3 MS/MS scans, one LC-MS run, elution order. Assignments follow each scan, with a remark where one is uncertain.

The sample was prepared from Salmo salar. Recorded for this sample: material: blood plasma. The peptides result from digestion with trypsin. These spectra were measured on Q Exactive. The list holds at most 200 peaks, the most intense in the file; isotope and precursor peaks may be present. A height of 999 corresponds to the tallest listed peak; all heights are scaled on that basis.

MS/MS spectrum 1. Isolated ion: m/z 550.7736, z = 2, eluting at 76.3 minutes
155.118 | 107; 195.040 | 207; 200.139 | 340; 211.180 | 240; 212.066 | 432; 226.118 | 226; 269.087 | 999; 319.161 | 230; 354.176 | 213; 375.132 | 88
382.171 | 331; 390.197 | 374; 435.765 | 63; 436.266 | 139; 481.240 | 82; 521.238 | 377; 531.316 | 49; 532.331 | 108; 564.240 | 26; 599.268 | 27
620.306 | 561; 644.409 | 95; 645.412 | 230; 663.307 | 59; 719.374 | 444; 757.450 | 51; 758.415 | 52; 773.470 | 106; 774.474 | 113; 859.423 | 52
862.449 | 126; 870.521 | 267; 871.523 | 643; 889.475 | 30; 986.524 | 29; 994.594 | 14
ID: N(-nh3)NGLVVMAGDK (long shot); NN(-nh3)GLVVMAGDK (long shot)
The fragments leave the site open.
Peaks accounted for under the best match:
269.087  b(3)
620.306  y(6)
719.374  y(7)
212.066  b(2)
521.238  y(5)
390.197  y(4)
382.171  b(4)
319.161  y(3)
354.176  a(4)
195.040  b(2)-NH3
375.132  int. MAGD
481.240  b(5)
889.475  y(9)

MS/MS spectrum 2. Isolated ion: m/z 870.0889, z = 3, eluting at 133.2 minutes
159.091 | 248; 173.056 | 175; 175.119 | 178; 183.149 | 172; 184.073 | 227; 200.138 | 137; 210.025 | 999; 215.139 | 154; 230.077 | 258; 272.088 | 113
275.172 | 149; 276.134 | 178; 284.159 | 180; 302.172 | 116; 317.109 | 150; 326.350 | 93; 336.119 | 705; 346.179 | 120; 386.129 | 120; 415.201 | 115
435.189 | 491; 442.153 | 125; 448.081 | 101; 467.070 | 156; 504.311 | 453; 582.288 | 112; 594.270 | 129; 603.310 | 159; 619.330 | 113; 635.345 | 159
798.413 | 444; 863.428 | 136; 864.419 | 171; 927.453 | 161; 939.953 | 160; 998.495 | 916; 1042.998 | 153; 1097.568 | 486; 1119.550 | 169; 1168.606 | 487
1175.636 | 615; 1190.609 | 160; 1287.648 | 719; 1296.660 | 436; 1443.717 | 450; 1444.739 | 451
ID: GGDSSTQSTIMVFQAVAEYMTKAGK selected as M+1 (near certain)
PTMs: none; Bonds covered: 12 of 24
Peaks accounted for:
998.495  y(9)
1168.606  y(11)
1097.568  y(10)
504.311  y(5)
1443.717  y(13)
798.413  y(7)
1296.660  y(12)
230.077  b(3)
284.159  int. STI-H2O
927.453  y(8)
635.345  y(6)
317.109  b(4)
275.172  y(3)
386.129  b(5)-H2O
346.179  int. TIM
302.172  int. STI

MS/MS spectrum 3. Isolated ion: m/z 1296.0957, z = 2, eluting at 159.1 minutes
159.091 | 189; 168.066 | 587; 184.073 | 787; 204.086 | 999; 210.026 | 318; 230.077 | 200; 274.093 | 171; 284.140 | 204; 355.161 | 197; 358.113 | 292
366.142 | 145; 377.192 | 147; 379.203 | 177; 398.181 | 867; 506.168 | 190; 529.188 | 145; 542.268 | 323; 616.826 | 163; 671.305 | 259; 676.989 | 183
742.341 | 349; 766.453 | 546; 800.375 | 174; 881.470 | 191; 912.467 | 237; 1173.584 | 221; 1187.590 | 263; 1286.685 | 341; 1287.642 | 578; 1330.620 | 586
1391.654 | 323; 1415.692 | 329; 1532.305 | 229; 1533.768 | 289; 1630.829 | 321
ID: GGDYSYTQATIM(ox)VFQAVAEYMTK selected as M+1 (very likely)
PTMs: oxidation on M12; Bonds covered: 7 of 22
Peaks accounted for:
742.341  y(6)
1415.692  y(12)-H2O
542.268  y(4)
1187.590  y(10)
671.305  y(5)
912.467  y(8)
230.077  b(3)
379.203  y(3)